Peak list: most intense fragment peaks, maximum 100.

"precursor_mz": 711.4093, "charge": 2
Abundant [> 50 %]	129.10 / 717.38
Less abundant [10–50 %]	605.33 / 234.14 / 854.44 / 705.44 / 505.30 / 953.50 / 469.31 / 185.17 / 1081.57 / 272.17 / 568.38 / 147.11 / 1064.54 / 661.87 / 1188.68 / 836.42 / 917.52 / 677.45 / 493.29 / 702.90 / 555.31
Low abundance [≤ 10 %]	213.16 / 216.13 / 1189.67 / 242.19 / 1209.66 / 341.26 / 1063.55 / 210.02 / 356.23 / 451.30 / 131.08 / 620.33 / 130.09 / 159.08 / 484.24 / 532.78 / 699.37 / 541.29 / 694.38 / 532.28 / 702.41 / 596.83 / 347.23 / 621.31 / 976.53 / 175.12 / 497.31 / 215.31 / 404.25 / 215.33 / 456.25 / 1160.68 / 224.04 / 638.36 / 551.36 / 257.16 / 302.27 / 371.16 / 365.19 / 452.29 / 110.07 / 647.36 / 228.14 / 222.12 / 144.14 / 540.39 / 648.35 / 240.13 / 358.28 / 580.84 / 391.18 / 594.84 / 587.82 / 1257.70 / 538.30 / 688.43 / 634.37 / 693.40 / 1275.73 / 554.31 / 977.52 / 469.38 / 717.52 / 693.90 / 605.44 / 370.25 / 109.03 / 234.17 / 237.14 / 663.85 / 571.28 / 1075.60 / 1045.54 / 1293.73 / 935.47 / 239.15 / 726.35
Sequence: VLKQVHPDTGISK
ID confidence: very strong
Modifications: none
Molecular formula: C63H108N18O19
Precursor mass error: +0.2 ppm
Matched intensity: 84%
Bonds covered: 12 of 12
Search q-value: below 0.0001
Taxon: Ectocarpus siliculosus
Order taken from the database: none
Ion assignments:
110.07 → immonium H
129.10 → y1-H2O
130.09 → y1-NH3
131.08 → internal TG-CO
147.11 → y1
159.08 → internal TG
185.17 → a2
213.16 → b2
216.13 → y2-H2O
228.14 → internal QV
234.14 → y2
237.14 → internal VH
242.19 → internal LK
257.16 → internal KQ
341.26 → b3
347.23 → y3
356.23 → internal KQV
365.19 → internal QVH
370.25 → internal LKQ
371.16 → internal PDTG
404.25 → y4
451.30 → b4-H2O
452.29 → b4-NH3
469.31 → b4
484.24 → internal PDTGI
493.29 → internal KQVH
505.30 → y5
532.28 → y10-H2O++
532.78 → y10-NH3++
538.30 → b10++
540.39 → a5
541.29 → y10++
551.36 → b5-NH3
568.38 → b5
594.84 → b11++
596.83 → y11-NH3++
605.33 → y11++
620.33 → y6
638.36 → b12++
661.87 → y12++
677.45 → a6
699.37 → y7-H2O
702.41 → parent-H2O++
702.90 → parent-NH3++
705.44 → b6
717.38 → y7
836.42 → y8-H2O
854.44 → y8
917.52 → b8
953.50 → y9
1063.55 → y10-H2O
1064.54 → y10-NH3
1075.60 → b10
1081.57 → y10
1160.68 → a11
1188.68 → b11
1209.66 → y11
1257.70 → b12-H2O
1275.73 → b12

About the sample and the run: The sample under study is from Ectocarpus siliculosus. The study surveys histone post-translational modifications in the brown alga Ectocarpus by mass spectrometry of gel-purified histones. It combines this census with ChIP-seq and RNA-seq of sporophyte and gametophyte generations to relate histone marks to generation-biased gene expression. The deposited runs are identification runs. Sample details: strain: Ec32; material: histones from isolated nuclei; extract: acid-extracted histones, SDS-PAGE gel band, protease digest. The sample was digested using trypsin. Instrument: Q Exactive HF-X; fragmentation: HCD.